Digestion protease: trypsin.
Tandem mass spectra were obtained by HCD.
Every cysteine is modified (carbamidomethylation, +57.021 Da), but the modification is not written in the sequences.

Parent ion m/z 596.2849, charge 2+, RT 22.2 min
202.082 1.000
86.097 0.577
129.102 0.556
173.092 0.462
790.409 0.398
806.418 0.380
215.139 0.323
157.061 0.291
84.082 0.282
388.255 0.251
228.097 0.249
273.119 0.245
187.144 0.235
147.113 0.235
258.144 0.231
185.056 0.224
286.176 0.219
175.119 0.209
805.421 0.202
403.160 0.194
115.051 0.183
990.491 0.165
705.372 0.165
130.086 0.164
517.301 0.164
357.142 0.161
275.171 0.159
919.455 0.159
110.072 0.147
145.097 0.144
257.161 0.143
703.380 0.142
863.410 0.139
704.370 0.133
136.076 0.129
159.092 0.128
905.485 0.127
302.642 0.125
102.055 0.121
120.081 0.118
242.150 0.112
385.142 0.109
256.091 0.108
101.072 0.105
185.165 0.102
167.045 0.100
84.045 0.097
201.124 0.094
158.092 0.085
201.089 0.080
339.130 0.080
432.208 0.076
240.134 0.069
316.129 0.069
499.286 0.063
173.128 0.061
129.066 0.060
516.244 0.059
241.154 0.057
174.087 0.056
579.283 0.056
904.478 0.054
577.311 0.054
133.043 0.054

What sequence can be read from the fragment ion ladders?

Precursor m/z 596.2849 at 2+ works out to 1190.555 Da neutral mass.

y series, C-terminal residue first, counted from water plus a proton (19.018):
y1 147.113: +128.095 = K
y2 275.171: +128.058 = Q
y3 388.255: +113.084 = L/I
y4 517.301: +129.046 = E
y5 703.380: +186.079 = W
y6 790.409: +87.029 = S
y7 919.455: +129.046 = E
y8 990.491: +71.036 = A
Gap between the last y ion and the whole peptide (MH+): 201.07 = a gap that could be N + S

Stepping through the b ions from the N-terminus, beginning from a proton (1.007):
b2 202.082: +201.075 = a gap that could be N + S
b3 273.119: +71.037 = A

The steps fix [201.075]AESWELQK, where a mass stands for residues that they leave open. Leu and Ile weigh the same, so both are written L.

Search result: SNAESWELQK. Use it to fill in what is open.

The gap of 201.075 is SN, calculated 201.075.
Total: 1190.557 Da calculated, 1190.555 Da from the precursor.

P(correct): 0.99
Peak labels:
mz,ion
202.082,b2
86.097,imm(L/I)
129.102,y1-H2O
790.409,y6
84.082,imm(K-NH3)
388.255,y3
273.119,b3
147.113,y1
258.144,y2-NH3
185.056,b2-NH3
403.160,int(ESW)
990.491,y8
130.086,y1-NH3
517.301,y4
275.171,y2
919.455,y7
257.161,y2-H2O
703.380,y5
159.092,imm(W)
102.055,imm(E)
256.091,b3-NH3
101.072,imm(Q)
84.045,imm(E-H2O)
499.286,y4-H2O
516.244,int(SWEL)
174.087,a2